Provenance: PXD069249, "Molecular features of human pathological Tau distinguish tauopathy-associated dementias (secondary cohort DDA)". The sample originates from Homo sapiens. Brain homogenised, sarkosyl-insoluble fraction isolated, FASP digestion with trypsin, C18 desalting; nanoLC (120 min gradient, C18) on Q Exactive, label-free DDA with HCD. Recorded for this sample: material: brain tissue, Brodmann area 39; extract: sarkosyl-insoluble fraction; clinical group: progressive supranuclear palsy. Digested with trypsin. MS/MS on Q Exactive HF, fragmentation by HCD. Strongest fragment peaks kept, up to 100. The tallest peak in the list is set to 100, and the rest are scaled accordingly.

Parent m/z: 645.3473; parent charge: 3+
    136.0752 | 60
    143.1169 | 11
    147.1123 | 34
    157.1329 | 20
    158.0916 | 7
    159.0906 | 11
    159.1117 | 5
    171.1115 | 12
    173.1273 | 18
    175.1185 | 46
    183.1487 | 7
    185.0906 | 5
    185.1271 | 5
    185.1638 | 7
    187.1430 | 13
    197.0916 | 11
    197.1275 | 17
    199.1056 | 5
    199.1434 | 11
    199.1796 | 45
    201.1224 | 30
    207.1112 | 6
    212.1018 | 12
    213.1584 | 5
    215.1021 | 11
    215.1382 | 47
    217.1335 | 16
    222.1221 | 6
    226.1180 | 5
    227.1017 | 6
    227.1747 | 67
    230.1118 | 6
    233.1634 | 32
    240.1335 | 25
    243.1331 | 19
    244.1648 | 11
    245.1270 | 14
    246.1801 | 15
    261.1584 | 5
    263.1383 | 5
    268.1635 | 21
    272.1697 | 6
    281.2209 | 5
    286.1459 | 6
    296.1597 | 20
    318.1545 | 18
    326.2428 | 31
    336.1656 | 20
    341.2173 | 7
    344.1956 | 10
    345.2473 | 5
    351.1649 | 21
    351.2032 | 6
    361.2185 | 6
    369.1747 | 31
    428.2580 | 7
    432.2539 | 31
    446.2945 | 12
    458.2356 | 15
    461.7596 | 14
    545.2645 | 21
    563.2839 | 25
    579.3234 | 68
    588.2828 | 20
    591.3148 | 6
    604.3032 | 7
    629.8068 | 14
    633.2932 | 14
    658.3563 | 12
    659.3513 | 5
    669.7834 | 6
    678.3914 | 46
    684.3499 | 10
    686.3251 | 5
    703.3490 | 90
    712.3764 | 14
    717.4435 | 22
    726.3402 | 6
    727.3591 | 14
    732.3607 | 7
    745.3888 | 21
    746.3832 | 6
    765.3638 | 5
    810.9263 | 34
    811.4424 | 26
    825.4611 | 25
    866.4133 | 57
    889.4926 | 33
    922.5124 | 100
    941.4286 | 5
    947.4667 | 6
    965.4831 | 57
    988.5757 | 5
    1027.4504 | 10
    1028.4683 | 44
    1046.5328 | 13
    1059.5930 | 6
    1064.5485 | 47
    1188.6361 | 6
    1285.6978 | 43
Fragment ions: 147.1123 -> y1, 173.1273 -> y3++, 197.0916 -> b2-H2O, 215.1021 -> b2, 215.1382 -> y4-NH3++, 246.1801 -> y2, 296.1597 -> b3-H2O, 345.2473 -> y3, 446.2945 -> y4, 717.4435 -> y7, 746.3832 -> b7, 810.9263 -> y16++, 889.4926 -> y9, 988.5757 -> y10, 1059.5930 -> y11, 1188.6361 -> y12, 1285.6978 -> y13
ID: (+27.99)-VSVPTHPEAVGDASLTVVK
Conf.: 0.70
Could also be: VS(+27.99)VPTHPEAVGDASLTVVK - 0.15
Positional isomers that this scan does not fully resolve.
Protein: Versican core protein (VCAN, P13611) | Protein positions: 101-119 | Protein's organism: Homo sapiens